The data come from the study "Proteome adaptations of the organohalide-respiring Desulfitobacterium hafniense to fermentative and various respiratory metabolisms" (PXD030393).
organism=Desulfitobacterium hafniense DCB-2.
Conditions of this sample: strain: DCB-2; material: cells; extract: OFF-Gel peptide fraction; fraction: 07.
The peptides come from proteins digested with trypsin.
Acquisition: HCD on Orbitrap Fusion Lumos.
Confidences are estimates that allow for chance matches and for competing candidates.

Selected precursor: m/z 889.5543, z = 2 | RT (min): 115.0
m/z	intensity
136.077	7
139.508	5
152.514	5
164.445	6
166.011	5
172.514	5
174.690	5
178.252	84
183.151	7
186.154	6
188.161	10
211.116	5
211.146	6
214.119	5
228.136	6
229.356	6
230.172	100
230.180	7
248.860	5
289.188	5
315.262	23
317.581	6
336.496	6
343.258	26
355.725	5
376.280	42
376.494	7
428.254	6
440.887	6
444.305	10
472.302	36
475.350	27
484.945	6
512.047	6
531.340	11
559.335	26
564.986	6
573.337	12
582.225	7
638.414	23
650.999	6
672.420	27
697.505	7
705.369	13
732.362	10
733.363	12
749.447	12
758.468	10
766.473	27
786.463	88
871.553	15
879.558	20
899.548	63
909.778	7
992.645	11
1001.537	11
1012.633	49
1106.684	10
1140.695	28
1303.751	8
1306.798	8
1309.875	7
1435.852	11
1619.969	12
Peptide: (tmt)-IESLNLIQYVK(tmt)
Conf.: 99%
Modifications: a TMT 6/10/11-plex tag on the N-terminus and a TMT 6/10/11-plex tag on K11
Precursor error: +10.4 ppm
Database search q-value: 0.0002
Protein: Uncharacterized protein (Dhaf_1807, B8FQG1)
Residues: 180-190
Precursor neutral mass: 1777.094 Da
Matched peaks: 136.077 imm Y; 228.136 int(LN); 230.172 whole tag; 315.262 a(1); 343.258 b(1); 376.280 y(1); 428.254 int(SLNL); 444.305 a(2); 472.302 b(2); 475.350 y(2); 531.340 a(3); 559.335 b(3); 638.414 y(3); 672.420 b(4); 749.447 y(4)-NH3; 758.468 a(5); 766.473 y(4); 786.463 b(5); 871.553 a(6); 879.558 y(5); 899.548 b(6); 992.645 y(6); 1012.633 b(7); 1106.684 y(7); 1140.695 b(8); 1303.751 b(9); 1306.798 y(9); 1435.852 y(10)